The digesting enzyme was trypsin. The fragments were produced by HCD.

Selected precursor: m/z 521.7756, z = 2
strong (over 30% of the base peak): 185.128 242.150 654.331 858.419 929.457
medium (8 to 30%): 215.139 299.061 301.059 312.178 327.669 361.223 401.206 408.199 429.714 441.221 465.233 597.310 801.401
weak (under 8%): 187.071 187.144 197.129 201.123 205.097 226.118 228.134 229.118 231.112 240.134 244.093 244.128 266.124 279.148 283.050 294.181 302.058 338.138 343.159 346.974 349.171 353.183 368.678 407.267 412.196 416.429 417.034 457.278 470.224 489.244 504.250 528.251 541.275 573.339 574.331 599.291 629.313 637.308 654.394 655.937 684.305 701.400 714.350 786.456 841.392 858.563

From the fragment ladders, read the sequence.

Precursor (2+) at m/z 521.7756: neutral mass 1041.537 Da.

The y series goes from the C-terminus, and its starting value is water plus a proton (19.018):
y2 312.178: +293.160 = maybe H + R; order not shown
y3 441.221: +129.043 = E
y 597.310: +156.089 = maybe R, or G + V; order not shown
y 654.331: +57.021 = G
y 801.401: +147.070 = F
y 858.419: +57.018 = G
y 929.457: +71.038 = A
Subtract the last y ion from the whole peptide (MH+): 113.09 = L/I

Stepping through the b ions from the N-terminus, beginning from a proton (1.007):
b2 185.128: +184.121 = maybe A + L/I; order not shown
b3 242.150: +57.022 = G

Combined: LAGFG{156.089}E{293.160}. These steps give only the mass of each gap. L stands for leucine or isoleucine, which have the same mass.

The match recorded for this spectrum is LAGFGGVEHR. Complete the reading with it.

GV weighs 156.090, for the gap of 156.089.
HR weighs 293.160, for the gap of 293.160.
Peptide mass: 1041.536 Da (calculated).

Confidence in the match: 99%
Peak assignments:
  654.33 y6
  858.42 y8
  185.13 b2
  929.46 y9
  242.15 b3
  312.18 y2
  429.71 y8++
  801.40 y7
  597.31 y5
  441.22 y3
  465.23 y9++
  327.67 y6++
  401.21 y7++
  201.12 internal VE-CO
  205.10 internal GF
  229.12 internal VE
  841.39 y8-NH3
  343.16 internal GGVE
  637.31 y6-NH3